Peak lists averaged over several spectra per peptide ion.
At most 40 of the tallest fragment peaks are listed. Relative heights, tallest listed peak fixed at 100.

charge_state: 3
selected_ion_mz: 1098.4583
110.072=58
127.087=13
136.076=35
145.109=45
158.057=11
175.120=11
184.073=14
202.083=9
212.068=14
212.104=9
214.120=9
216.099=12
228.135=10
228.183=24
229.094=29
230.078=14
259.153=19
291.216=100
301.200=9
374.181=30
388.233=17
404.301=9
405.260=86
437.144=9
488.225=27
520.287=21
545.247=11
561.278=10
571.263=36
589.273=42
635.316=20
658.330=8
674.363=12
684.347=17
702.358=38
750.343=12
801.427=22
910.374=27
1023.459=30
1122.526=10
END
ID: (itraq4)-NDNTLVNNMDNTFDS(ph)DHVIC(cam)DDDNK(itraq4) - likely; or (itraq4)-NDNTLVNNMDNT(ph)FDSDHVIC(cam)DDDNK(itraq4) - long shot
Fragment annotation for the first candidate: 291.216 is y1; 405.260 is y2; 520.287 is y3; 635.316 is y4; 750.343 is y5; 910.374 is y6; 1023.459 is y7; 1122.526 is y8; 259.153 is b1; 374.181 is b2; 488.225 is b3; 589.273 is b4; 702.358 is b5; 801.427 is b6; 388.233 is y2-17; 571.263 is b4-18; 684.347 is b5-18; 561.278 is a4; 674.363 is a5; 202.083 is internal DN-28; 214.120 is internal VN; 216.099 is internal NT; 229.094 is internal NN; 230.078 is internal DN; 110.072 is immonium H; 145.109 is cleaved tag

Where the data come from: Sample organism: Plasmodium falciparum. Fragment ions were generated by HCD.